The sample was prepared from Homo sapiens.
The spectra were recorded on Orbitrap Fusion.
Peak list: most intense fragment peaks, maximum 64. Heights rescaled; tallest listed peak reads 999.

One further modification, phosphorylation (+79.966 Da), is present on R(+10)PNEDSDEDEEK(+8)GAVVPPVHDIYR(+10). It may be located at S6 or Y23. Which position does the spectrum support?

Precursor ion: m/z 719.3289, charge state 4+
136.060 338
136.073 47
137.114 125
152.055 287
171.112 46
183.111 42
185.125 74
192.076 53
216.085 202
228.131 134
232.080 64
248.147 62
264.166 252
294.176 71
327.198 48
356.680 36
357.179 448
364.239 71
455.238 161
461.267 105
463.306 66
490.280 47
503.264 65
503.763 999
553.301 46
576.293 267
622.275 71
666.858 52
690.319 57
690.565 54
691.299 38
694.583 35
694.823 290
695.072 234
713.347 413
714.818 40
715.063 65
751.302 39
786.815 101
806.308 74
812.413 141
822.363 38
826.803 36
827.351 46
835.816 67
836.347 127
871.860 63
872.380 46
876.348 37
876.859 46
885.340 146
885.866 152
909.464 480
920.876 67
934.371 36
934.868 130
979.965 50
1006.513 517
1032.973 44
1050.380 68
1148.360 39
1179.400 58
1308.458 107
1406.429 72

Checked against y8++ at 503.763, y7 at 909.464 and y8 at 1006.513: S6 fits, no fit for Y23. The site is S6, and the peptide is written R(+10)PNEDS(ph)DEDEEK(+8)GAVVPPVHDIYR(+10).

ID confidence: firm
Peak identities: y8++ 503.763 | y8 1006.513 | y7 909.464 | y5++ 357.179 | y5 713.347 | precursor-H3PO4++++ 694.823 | y4 576.293 | b2 264.166 | precursor-H3PO4++++ isotope 695.072 | y7++ 455.238 | b16-H3PO4++ 885.866 | b15++ 885.340 | y6 812.413 | internal GAV 228.131 | b16++ 934.868 | b15-H3PO4++ 836.347 | b11-H3PO4 1308.458 | y3 461.267 | b14-H3PO4++ 786.815 | b7-H3PO4 806.308 | y1 185.125 | b11 1406.429 | internal VPP 294.176 | internal K(+8)GAV 364.239 | b5 622.275 | b9-H3PO4 1050.380 | b14++ 835.816 | precursor-NH3++++ 715.063 | b10-H3PO4 1179.400 | y12++ 666.858 | internal GAVV 327.198 | imm. Y 136.073 | y13+++ 490.280 | b15-H2O++ isotope 876.859 | y9++ 553.301 | internal AV 171.112 | precursor-H2O++++ 714.818 | b9 1148.360 | b13-H3PO4++ 751.302 | b6-H3PO4 691.299 | b15-H2O++ 876.348 | b14-H2O++ 826.803